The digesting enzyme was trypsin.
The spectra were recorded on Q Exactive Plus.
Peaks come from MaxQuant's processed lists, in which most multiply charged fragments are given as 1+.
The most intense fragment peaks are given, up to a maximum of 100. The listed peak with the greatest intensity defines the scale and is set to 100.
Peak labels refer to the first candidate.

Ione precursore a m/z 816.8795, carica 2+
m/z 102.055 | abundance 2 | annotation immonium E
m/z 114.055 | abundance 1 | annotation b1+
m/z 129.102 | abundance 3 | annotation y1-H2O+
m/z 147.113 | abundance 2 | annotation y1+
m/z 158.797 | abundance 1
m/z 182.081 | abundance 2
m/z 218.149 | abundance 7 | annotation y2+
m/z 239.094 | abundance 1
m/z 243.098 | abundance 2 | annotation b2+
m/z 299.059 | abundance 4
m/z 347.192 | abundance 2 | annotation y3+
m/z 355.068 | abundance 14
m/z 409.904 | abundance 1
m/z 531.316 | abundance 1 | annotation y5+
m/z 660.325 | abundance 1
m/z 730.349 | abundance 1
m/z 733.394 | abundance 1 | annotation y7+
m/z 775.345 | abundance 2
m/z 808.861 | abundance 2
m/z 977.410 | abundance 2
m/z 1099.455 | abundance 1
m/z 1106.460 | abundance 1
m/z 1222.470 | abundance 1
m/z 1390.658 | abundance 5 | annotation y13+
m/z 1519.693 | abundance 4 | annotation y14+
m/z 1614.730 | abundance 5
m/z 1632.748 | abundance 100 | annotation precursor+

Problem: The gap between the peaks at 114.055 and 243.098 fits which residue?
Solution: The gap equals 129.043 and corresponds to glutamate (E), which has a residue mass of 129.043.

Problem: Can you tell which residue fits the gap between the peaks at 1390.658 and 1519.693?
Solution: A residue mass of 129.043, that of glutamate (E), matches the observed gap of 129.035.

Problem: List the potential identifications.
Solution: (+42.01)-AENGDNEKMAALEAK
ID confidence: confident, 99%
Lower-ranked matches: nothing close